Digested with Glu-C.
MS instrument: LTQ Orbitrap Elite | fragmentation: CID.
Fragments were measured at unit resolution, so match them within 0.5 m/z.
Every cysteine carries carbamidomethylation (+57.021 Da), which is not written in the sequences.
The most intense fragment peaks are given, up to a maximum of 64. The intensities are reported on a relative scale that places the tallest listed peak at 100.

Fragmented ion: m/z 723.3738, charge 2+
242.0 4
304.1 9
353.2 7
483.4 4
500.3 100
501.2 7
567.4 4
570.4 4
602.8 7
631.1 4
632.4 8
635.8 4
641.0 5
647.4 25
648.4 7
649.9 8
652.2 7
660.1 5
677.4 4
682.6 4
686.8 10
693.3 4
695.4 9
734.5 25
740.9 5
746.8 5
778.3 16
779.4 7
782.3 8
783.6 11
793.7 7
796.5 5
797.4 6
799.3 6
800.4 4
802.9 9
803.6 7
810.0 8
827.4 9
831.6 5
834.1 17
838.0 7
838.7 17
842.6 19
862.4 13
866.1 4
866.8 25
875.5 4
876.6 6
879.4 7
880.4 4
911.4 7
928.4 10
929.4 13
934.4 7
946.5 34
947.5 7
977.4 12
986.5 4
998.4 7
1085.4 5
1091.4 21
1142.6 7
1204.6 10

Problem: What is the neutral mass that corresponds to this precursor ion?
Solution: That works out to 1444.733 Da: (m/z − 1.00728) × 2.

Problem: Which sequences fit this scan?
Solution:
1. AAVLNDQSFPVRE (very high)

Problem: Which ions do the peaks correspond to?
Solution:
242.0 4 b3
304.1 9 y2
353.2 7 n/a
483.4 4 n/a
500.3 100 y4
501.2 7 y4 isotope
567.4 4 b6-NH3
570.4 4 n/a
602.8 7 y10++
631.1 4 n/a
632.4 8 n/a
635.8 4 n/a
641.0 5 n/a
647.4 25 y5
648.4 7 y5 isotope
649.9 8 b12++
652.2 7 n/a
660.1 5 n/a
677.4 4 n/a
682.6 4 n/a
686.8 10 n/a
693.3 4 n/a
695.4 9 b7-NH3
734.5 25 y6
740.9 5 n/a
746.8 5 n/a
778.3 16 n/a
779.4 7 n/a
782.3 8 b8-NH3
783.6 11 n/a
793.7 7 n/a
796.5 5 n/a
797.4 6 n/a
799.3 6 b8
800.4 4 b8 isotope
802.9 9 n/a
803.6 7 n/a
810.0 8 n/a
827.4 9 n/a
831.6 5 n/a
834.1 17 n/a
838.0 7 n/a
838.7 17 n/a
842.6 19 n/a
862.4 13 y7
866.1 4 n/a
866.8 25 n/a
875.5 4 n/a
876.6 6 n/a
879.4 7 n/a
880.4 4 n/a
911.4 7 n/a
928.4 10 b9-H2O
929.4 13 b9-NH3
934.4 7 n/a
946.5 34 b9
947.5 7 b9 isotope
977.4 12 y8
986.5 4 n/a
998.4 7 n/a
1085.4 5 n/a
1091.4 21 y9
1142.6 7 b11
1204.6 10 y10

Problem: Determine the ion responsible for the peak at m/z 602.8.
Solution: The identity of the m/z 602.8 peak is y10++: the last 10 residues (LNDQSFPVRE), charge 2+.

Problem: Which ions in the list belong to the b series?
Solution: b3, b8, b9, b11 and b12.